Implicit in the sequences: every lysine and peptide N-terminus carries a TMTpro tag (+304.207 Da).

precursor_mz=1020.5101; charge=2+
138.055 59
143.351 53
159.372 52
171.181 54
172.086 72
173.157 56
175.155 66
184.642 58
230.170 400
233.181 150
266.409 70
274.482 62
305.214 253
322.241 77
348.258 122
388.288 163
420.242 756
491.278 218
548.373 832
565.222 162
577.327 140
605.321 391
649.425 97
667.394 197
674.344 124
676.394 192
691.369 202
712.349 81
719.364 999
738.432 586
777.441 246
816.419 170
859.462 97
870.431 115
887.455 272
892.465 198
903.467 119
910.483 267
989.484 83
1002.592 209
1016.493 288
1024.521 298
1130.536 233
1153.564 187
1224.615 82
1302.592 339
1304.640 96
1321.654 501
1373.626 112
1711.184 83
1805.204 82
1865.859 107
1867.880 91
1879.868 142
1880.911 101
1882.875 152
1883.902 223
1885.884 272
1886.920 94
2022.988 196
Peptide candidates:
1. DANNPAENGDAKTD, 99%
Calculated monoisotopic mass: 2039.0053 Da
Mass error: +0.2 ppm
Backbone bonds with an ion: 11 of 13
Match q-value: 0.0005
Source protein: Non-histone chromosomal protein HMG-17 (Hmgn2, P09602)
Organism: Mus musculus
Measured neutral mass: 2039.006 Da
Peptide ends: one end was not made by the enzyme
Assignments:
b(4)	719.36
b(1)	420.24
y(4)	738.43
y(10)	1321.65
b(3)	605.32
b(10)	1302.59
y(7)	1024.52
b(7)	1016.49
b(6)	887.46
y(6)	910.48
whole tag	305.21
b(8)	1130.54
b(2)	491.28
a(4)	691.37
y(6)-H2O	892.47
y(3)	667.39
internal-GDAK	676.39
y(8)	1153.56
b(5)	816.42
a(3)	577.33
b(12)²⁺	903.47
b(6)-NH3	870.43
b(11)	1373.63
a(6)	859.46
y(10)-NH3	1304.64

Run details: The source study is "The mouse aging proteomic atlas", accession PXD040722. The sample under study is from Mus musculus. Experimental condition: strain: C57BL/6J; genotype: wild type; mixed in run: ages 6, 15, 24 and 30 months. Digestion protease: trypsin. The experiment used Orbitrap Fusion Lumos as its mass spectrometer.